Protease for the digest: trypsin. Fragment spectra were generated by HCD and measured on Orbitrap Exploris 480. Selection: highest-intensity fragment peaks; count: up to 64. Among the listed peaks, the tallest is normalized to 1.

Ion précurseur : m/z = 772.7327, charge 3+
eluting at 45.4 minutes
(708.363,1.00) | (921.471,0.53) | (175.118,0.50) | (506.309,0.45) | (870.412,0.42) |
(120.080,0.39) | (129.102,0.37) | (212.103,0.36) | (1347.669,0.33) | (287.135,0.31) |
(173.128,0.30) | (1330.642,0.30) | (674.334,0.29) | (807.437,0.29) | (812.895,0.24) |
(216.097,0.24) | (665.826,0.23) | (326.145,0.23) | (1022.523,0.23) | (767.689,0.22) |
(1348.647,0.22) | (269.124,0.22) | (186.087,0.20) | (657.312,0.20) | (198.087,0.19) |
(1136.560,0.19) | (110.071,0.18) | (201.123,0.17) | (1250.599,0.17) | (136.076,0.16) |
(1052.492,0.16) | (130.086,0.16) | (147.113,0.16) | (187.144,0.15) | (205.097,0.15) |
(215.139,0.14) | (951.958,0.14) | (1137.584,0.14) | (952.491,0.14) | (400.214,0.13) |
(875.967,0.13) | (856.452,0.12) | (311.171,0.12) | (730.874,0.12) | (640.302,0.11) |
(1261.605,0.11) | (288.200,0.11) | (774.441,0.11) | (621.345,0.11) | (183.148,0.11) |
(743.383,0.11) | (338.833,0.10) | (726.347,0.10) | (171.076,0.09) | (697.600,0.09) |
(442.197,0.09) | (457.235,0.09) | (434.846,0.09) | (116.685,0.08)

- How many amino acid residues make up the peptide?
  21 residues long.

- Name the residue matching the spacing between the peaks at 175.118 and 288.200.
  Spacing 113.082 -> leucine or isoleucine (L/I), residue mass 113.084.

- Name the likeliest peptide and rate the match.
  1) ANTLQNTILPNNTNVSDFAIR, probability 99%

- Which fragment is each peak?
  708.363 y6+
921.471 y8+
175.118 y1+
506.309 y4+
120.080 imm(F)
212.103 int PN
1347.669 y12+
287.135 b3+
1330.642 y12-NH3+
674.334 y12++
807.437 y7+
216.097 int NT
665.826 y12-NH3++
326.145 int PNN
1022.523 y9+
269.124 b3-H2O+
186.087 b2+
198.087 int NT-H2O
1136.560 y10+
1250.599 y11+
187.144 int TL-CO
215.139 int TL
400.214 b4+
856.452 b8+
311.171 y5++
730.874 y13++
640.302 int PNNTNV
288.200 y2+
621.345 y5+
743.383 b7+
726.347 b7-NH3+

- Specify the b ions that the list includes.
  b2, b3, b4, b7 and b8.

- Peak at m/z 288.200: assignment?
  m/z 288.200 is identified as y2+, representing the last 2 residues (IR), charge 1+.